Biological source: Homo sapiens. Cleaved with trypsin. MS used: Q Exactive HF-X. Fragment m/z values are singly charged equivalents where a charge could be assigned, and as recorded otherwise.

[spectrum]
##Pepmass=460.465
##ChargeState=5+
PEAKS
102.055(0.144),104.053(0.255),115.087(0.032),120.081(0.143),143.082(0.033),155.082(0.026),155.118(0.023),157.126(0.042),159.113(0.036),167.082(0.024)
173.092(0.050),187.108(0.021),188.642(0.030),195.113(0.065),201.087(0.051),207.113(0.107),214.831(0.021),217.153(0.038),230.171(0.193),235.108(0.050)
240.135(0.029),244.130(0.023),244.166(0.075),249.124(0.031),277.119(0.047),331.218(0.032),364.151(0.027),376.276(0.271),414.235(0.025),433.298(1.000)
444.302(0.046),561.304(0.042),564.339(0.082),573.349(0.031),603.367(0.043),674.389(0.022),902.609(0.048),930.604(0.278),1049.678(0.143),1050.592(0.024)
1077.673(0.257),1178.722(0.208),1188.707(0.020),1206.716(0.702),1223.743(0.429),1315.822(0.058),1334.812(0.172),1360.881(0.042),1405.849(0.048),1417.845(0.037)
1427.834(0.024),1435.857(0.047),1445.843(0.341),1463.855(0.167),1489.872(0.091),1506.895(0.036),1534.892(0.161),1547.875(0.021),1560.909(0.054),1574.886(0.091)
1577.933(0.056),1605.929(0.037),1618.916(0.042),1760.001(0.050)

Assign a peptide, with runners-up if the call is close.
TIEK(+229.16)FEK(+229.16)EAAEMGK(+229.16) (confidence 99%)

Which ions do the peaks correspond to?
433.298 -> y2, 1445.843 -> b8-H2O, 376.276 -> y1, 104.053 -> immonium M, 230.171 -> whole tag, 1334.812 -> b7, 1463.855 -> b8, 1534.892 -> b9, 102.055 -> immonium E, 120.081 -> immonium F, 564.339 -> y3, 1577.933 -> a10, 1435.857 -> a8, 217.153 -> y2++, 1605.929 -> b10, 1506.895 -> a9, 188.642 -> y1++

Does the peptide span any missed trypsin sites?
The number of missed sites is 2: after K4 and K7.

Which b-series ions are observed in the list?
b7, b8, b9 and b10.

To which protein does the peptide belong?
Elongation factor 1-alpha 1 (EEF1A1, P68104), residues 38 to 51 (shared; other genes: 2).